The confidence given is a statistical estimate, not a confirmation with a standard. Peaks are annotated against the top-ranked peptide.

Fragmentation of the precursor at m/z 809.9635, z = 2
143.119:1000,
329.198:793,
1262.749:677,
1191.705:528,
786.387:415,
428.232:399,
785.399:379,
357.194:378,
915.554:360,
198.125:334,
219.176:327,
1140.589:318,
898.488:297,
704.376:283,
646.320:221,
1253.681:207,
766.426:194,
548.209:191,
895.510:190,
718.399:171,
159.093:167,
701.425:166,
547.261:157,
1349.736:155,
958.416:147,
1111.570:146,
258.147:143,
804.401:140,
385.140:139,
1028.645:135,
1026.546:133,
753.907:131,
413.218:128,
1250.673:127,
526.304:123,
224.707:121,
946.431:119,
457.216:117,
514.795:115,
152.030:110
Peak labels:
701.425,y6
915.554,y8
1028.645,y9
1191.705,y10
1262.749,y11
357.194,b2
428.232,b3
704.376,b5
143.119,a1
329.198,a2
159.093,immonium W
Assignment: [+57.0215]-LWAYLTIQELLAK
Certainty: outside chance
Not ruled out: n/a
Observed mass: 1617.912 Da

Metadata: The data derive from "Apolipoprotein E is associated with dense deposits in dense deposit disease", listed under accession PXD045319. The sample was taken from Homo sapiens. Sample details: material: laser-microdissected glomeruli (FFPE kidney biopsy); clinical group: C3 glomerulonephritis. Proteolysis: trypsin.